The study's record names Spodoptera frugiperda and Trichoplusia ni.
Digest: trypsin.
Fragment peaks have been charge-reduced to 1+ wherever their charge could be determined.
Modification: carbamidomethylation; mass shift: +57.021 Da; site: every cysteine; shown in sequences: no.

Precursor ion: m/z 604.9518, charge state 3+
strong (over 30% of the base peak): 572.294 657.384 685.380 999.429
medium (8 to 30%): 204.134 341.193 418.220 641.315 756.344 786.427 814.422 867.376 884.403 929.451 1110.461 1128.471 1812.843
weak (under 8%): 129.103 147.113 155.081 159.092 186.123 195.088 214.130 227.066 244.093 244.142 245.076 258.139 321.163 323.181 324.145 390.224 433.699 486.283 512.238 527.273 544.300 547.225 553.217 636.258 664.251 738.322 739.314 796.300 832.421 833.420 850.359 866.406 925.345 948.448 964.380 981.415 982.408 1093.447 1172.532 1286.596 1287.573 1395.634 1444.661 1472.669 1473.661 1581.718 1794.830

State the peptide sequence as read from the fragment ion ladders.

The precursor ion (m/z 604.9518, charge 3+) has a neutral mass of 1811.834 Da.

y ladder (C-terminus first), start = water + proton (19.018):
y1 147.113: +128.095 = K
y2 204.134: +57.021 = G
y3 341.193: +137.059 = H
y4 527.273: +186.080 = W
y5 641.315: +114.042 = N
y6 756.344: +115.029 = D
y7 884.403: +128.059 = Q
y8 999.429: +115.026 = D
y9 1128.471: +129.042 = E
y? 1395.634: +267.163 = residues not identified by this step
From the final y ion to the whole peptide (MH+): 417.21 = residues not identified by this step

b ions read from the N-terminal end; the starting point is a proton (1.007):
b2 214.130: +213.123 = a gap (could be G + R, or N + V, in either order)
b4 418.220: +204.090 = a gap (could be F + G, in either order)
b6 572.294: +154.074 = a gap (could be G + P, in either order)
b7 685.380: +113.086 = L/I
b8 814.422: +129.042 = E
b9 929.451: +115.029 = D
b11 1172.532: +243.081 = a gap (could be D + Q, or E + N, or G + W, in either order)
b13 1472.669: +300.137 = a gap (could be H + Y, or N + W, in either order)
Subtract the last b ion from the whole peptide (MH+, less water): 322.16 = residues not identified by this step

The steps fix <gap 213.123><gap 204.090><gap 154.074>LEDQDNWHGK, where a mass stands for residues that they leave open. Read L as L or I.

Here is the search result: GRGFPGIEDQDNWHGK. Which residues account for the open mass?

213.123 = GR (calculated 213.123)
204.090 = GF (calculated 204.090)
154.074 = PG (calculated 154.074)
Peptide mass: 1811.834 Da (calculated).

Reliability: 0.98
Marked peaks: 129.10 y1-H2O, 147.11 y1, 155.08 int(PG), 159.09 Imm-W, 186.12 y2-H2O, 195.09 int(HG), 204.13 y2, 214.13 b2, 227.07 int(ED-H2O), 244.09 int(DQ), 245.08 int(ED), 258.14 b5++, 321.16 y5++, 323.18 y3-H2O, 324.15 int(WH), 341.19 y3, 390.22 a4, 418.22 b4, 433.70 y7-H2O++, 512.24 int(PGIED), 527.27 y4, 544.30 a6, 553.22 int(DNWH), 572.29 b6, 641.32 y5, 657.38 a7, 685.38 b7, 739.31 y6-NH3, 756.34 y6, 786.43 a8, 814.42 b8, 867.38 y7-NH3, 884.40 y7, 929.45 b9, 981.42 y8-H2O, 982.41 y8-NH3, 999.43 y8, 1110.46 y9-H2O, 1128.47 y9, 1172.53 b11, 1395.63 y12, 1444.66 a13, 1472.67 b13, 1473.66 b13 M+1, 1581.72 y14-H2O, 1812.84 parent